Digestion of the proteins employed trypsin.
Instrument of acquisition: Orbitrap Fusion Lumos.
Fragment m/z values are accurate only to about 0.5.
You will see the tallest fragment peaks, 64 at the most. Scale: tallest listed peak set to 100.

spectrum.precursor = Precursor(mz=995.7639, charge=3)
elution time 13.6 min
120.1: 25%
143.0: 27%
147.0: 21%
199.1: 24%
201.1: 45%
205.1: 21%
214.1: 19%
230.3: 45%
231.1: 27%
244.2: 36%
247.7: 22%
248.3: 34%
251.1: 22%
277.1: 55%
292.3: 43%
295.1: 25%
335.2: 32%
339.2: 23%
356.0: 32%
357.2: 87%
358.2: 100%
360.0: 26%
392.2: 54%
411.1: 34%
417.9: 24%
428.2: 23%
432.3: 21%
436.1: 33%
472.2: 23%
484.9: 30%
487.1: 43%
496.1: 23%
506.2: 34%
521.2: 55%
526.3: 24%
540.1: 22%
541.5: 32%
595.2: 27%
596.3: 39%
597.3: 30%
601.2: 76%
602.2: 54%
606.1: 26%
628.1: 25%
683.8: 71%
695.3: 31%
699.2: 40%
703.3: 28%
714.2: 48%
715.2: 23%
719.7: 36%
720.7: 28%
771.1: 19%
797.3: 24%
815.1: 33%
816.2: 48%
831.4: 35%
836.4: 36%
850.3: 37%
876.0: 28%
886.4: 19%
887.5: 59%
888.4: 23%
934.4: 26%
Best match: RAEEDLTFEEDDEM[Oxidation]AAVMGFSGFGSTK
Probability: 0.55
Close rivals: RAEEDLTFEEDDEMAAVM[Oxidation]GFSGFGSTK - 0.45
Positional isomers that this scan does not fully resolve.
Measured neutral mass: 2984.270 Da
Fragment ions for the leading candidate: y1 147.0, y2 248.3, y3 335.2, y4 392.2, y6 596.3, y9 887.5, b3 357.2, b5 601.2, b6 714.2, b3-H2O 339.2, b7-H2O 797.3, imm(F) 120.1, b6 13C 715.2, y9 13C 888.4